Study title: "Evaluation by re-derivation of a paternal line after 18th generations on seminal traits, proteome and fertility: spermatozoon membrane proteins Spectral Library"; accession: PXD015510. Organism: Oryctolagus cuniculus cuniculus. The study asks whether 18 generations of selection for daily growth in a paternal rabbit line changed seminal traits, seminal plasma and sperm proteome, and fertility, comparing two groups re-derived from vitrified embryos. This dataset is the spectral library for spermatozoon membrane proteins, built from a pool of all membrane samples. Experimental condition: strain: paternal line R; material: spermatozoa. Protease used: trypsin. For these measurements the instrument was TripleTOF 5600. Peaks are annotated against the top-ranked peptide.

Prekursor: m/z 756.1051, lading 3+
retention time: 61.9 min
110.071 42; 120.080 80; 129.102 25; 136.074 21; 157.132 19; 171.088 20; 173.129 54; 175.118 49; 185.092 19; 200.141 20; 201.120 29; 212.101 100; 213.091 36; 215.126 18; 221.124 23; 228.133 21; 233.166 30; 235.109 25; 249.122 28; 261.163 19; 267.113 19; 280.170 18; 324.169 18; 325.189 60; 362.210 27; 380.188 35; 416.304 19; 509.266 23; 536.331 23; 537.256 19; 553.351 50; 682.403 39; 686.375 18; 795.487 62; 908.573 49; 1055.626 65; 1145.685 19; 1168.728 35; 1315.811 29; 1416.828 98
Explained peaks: 175.118 = y1 +R | 416.304 = y3 +LK | 553.351 = y4 +H | 682.403 = y5 +E | 795.487 = y6 +L | 908.573 = y7 +L | 1055.626 = y8 +F | 1168.728 = y9 +L | 1315.811 = y10 +F | 1416.828 = y11 +T | 201.120 = b2 +SL | 200.141 = y3-NH3^2 | 536.331 = y4-NH3 | 280.170 = b3-H2O | 173.129 = a2 | 233.166 = FL-CO internal | 261.163 = FL internal | 325.189 = PNL internal | 362.210 = ITF internal | 110.071 = Imm-H | 120.080 = Imm-F
ID: SLPDPNLITFLFLLEHLKR (99%)
Modifications: none | Precursor mass error: +2.2 ppm | Bond coverage: 11 of 18 | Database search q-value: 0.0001 | Source protein: Active breakpoint cluster region-related protein (ABR, G1SNE9) | Measured neutral mass: 2265.293 Da